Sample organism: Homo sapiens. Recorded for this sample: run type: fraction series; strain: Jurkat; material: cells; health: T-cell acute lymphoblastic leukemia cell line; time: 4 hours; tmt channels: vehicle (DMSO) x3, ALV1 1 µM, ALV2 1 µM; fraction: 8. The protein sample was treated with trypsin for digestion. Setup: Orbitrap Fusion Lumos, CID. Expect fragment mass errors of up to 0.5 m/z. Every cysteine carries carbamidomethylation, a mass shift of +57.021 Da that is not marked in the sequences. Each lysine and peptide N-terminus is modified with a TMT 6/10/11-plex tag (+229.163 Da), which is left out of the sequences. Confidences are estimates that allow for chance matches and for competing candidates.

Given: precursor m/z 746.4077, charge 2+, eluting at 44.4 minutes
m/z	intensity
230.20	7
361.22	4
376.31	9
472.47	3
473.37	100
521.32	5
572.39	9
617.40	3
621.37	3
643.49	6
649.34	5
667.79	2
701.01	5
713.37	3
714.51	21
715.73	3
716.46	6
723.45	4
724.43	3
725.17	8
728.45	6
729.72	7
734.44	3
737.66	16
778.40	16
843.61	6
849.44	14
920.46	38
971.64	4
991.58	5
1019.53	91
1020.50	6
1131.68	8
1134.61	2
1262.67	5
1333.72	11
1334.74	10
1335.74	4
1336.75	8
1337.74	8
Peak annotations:
b1: 361.22
y1: 376.31
y2: 473.37
b2: 521.32
y3: 572.39
a3: 621.37
y4: 643.49
b3: 649.34
y5: 714.51
precursor-H2O(2+): 737.66
b4: 778.40
y6: 843.61
b5: 849.44
b6: 920.46
y7: 971.64
a7: 991.58
b7: 1019.53
b7 isotope: 1020.50
y8: 1131.68
Leading candidate: MCQEAAVPK
Est. probability: 0.99
Modifications: only the fixed ones
Calculated monoisotopic mass: 1490.7991 Da
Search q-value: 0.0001
Source protein: Hemogen (HEMGN, Q9BXL5)